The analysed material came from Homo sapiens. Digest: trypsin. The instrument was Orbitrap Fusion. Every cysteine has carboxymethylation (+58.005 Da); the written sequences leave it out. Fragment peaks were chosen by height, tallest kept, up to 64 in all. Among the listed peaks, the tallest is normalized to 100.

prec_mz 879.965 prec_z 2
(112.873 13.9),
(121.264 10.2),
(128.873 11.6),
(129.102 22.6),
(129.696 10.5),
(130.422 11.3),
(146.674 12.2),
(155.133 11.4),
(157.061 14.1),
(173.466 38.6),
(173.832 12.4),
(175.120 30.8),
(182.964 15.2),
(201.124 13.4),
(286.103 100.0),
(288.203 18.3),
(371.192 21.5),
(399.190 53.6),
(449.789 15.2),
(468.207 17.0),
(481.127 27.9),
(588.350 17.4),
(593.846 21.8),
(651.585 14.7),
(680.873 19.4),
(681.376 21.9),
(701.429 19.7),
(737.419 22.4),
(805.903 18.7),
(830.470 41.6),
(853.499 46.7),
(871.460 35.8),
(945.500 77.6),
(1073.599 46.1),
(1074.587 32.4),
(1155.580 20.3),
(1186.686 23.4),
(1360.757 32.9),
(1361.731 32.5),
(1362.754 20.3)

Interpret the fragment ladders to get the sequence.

Precursor m/z 879.965 at 2+ works out to 1757.915 Da neutral mass.

The y series is read from the C-terminus and starts from water plus a proton (19.018):
y1 175.120: +156.102 = R
y2 288.203: +113.083 = L/I
y(n) 588.350: +300.147 = an open gap
y(n) 701.429: +113.079 = L/I
y(n) 830.470: +129.041 = E
y(n) 945.500: +115.030 = D
y(n) 1073.599: +128.099 = K
y(n) 1186.686: +113.087 = L/I
y(n) 1360.757: +174.071 = maybe S + S
Mass difference, last y ion to MH+: 398.17 = an open gap

Beginning at a proton (1.007), read the b ions from the N-terminus:
b1 157.061: +156.054 = Q with the terminal +27.99
b2 286.103: +129.042 = E
b3 399.190: +113.087 = L/I

These steps get as far as [Formyl]-QEL[174.071]LKDEL[300.147]LR, leaving the gaps open. Leu and Ile weigh the same, so both are written L.

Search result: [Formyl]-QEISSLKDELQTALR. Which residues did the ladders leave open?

The gap of 174.071 is SS, calculated 174.064.
The gap of 300.147 is QTA, calculated 300.143.
Whole peptide: calculated 1757.916 Da, measured 1757.915.

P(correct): 90%
Peak labels: 157.06: b1; 175.12: y1; 201.12: internal IS; 286.10: b2; 288.20: y2; 371.19: a3; 399.19: b3; 468.21: b4-H2O; 588.35: y5; 593.85: y10²⁺; 680.87: y12²⁺; 681.38: y12²⁺ iso1; 701.43: y6; 737.42: y13²⁺; 830.47: y7; 871.46: parent-NH3²⁺; 945.50: y8; 1073.60: y9; 1186.69: y10; 1360.76: y12